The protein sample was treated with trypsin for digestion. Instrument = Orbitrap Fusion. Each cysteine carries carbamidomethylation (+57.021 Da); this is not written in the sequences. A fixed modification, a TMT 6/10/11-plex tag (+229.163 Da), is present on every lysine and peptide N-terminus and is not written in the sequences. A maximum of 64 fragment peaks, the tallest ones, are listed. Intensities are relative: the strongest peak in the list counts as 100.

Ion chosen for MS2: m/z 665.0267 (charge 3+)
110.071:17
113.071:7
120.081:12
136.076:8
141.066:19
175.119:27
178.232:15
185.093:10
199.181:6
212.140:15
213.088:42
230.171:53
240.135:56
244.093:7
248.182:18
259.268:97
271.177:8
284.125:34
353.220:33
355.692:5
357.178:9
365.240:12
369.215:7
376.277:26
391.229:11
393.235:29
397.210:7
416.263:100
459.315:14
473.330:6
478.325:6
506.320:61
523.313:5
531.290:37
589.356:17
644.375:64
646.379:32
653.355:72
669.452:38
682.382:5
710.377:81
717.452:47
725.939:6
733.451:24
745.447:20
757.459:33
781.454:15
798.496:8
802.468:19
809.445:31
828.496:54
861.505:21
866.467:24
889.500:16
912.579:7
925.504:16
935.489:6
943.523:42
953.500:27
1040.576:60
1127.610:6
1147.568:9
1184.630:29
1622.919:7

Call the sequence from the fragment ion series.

Precursor record: m/z 665.0267 | charge 3+ | neutral mass 1992.058 Da.

y series, C-terminal end first, starting from the mass of water plus a proton (19.018):
y1 175.119: +156.101 = R
y? 416.263: +241.144 = maybe L/I + Q; order not shown
y? 531.290: +115.027 = D
y? 644.375: +113.085 = L/I
y? 757.459: +113.084 = L/I
y? 828.496: +71.037 = A
y? 943.523: +115.027 = D
y? 1040.576: +97.053 = P
y? 1127.610: +87.034 = S
y? 1184.630: +57.020 = G
Gap from the last y ion to MH+: 808.44 = a gap (residues unknown)

Here is the b series, read from the N-terminus and starting from a proton (1.007):
b1 393.235: +392.228 = Y with the terminal +229.16
b2 506.320: +113.085 = L/I
b3 653.355: +147.035 = M(+15.99)
b4 710.377: +57.022 = G
b5 809.445: +99.068 = V
b6 866.467: +57.022 = G
b7 953.500: +87.033 = S

Partial sequence: YLM(+15.99)GVGSPDALLD[gap 241.144]R. L is written for L/I.

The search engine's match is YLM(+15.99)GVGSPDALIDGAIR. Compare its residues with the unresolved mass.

- GAI: calculated 241.143, observed 241.144
The peptide's calculated mass is 1992.055 Da.

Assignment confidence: 0.99
Peaks accounted for: 136.08: immonium Y, 175.12: y1, 185.09: int SP, 213.09: int PD, 230.17: intact tag, 244.09: int DGA, 271.18: y2-NH3, 284.13: int PDA, 357.18: int IDGA, 365.24: a1, 393.24: b1, 397.21: int PDAL, 416.26: y4, 478.33: a2, 506.32: b2, 531.29: y5, 589.36: b3-CH4SO, 644.38: y6, 646.38: b4-CH4SO, 653.36: b3, 682.38: a4, 710.38: b4, 745.45: b5-CH4SO, 757.46: y7, 781.45: a5, 802.47: b6-CH4SO, 809.45: b5, 828.50: y8, 866.47: b6, 889.50: b7-CH4SO, 925.50: y9-H2O, 935.49: b7-H2O, 943.52: y9, 953.50: b7, 1040.58: y10, 1127.61: y11, 1147.57: b9-H2O, 1184.63: y12